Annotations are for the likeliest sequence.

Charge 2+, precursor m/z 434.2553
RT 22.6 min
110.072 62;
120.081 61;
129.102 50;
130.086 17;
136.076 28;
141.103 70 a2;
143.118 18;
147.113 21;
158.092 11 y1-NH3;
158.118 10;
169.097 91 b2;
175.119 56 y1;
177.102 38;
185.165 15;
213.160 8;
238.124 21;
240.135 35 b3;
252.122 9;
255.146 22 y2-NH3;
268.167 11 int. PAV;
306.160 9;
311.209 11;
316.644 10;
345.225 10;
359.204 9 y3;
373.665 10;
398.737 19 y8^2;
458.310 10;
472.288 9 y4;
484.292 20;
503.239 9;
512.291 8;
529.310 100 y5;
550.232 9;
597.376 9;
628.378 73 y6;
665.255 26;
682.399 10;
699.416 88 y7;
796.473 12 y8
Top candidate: APAVGLSPR - 0.99
Modifications: none
Chemical formula: C38H66N12O11
Theoretical neutral mass: 866.4974 Da
Precursor error: -1.6 ppm
Bond coverage: 7 of 8
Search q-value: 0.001

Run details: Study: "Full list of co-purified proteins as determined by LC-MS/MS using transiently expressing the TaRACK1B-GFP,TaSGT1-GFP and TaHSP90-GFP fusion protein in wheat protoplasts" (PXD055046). Material from Triticum aestivum was analysed. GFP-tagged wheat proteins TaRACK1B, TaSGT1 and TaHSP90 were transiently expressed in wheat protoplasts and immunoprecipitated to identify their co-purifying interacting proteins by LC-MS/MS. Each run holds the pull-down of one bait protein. Protoplasts harvested 16 h after transfection, lysed, immunoprecipitated on beads, glycine elution; SDS lysis, overnight trypsin digestion, C18 desalting; nanoLC (Easy nLC) Q Exactive LC-MS/MS, data-dependent acquisition. Conditions of this sample: material: protoplasts; genotype: transient expression of TaSGT1-GFP; treatment: bait TaSGT1-GFP; time: 16 h after transfection; extract: immunoprecipitation eluate. Digested with trypsin. The experiment used HCD for fragmentation.